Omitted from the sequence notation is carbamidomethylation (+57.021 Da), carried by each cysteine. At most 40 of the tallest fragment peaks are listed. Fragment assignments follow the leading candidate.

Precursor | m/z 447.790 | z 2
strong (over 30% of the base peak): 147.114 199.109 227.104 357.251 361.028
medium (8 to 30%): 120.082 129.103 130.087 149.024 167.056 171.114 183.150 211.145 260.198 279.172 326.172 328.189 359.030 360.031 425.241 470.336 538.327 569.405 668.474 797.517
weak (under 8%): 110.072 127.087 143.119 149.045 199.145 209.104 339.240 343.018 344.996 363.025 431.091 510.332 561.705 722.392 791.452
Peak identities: 147.114 = y1; 260.198 = y2; 357.251 = y3; 470.336 = y4; 569.405 = y5; 668.474 = y6; 797.517 = y7; 227.104 = b2; 326.172 = b3; 425.241 = b4; 538.327 = b5; 129.103 = y1-H2O; 130.087 = y1-NH3; 339.240 = y3-H2O; 199.109 = a2; 510.332 = a5; 183.150 = int(IP-CO); 199.145 = int(VV); 211.145 = int(IP); 328.189 = int(EVV)
Candidate: PEVVIPLK - 0.99
Chemical formula: C43H75N9O11
Theoretical neutral mass: 893.5586 Da
Matched intensity: 65%
Backbone bonds with an ion: 7 of 7
Order not fixed by the main ion series: none

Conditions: Sample: Homo sapiens. Dissociation method: HCD.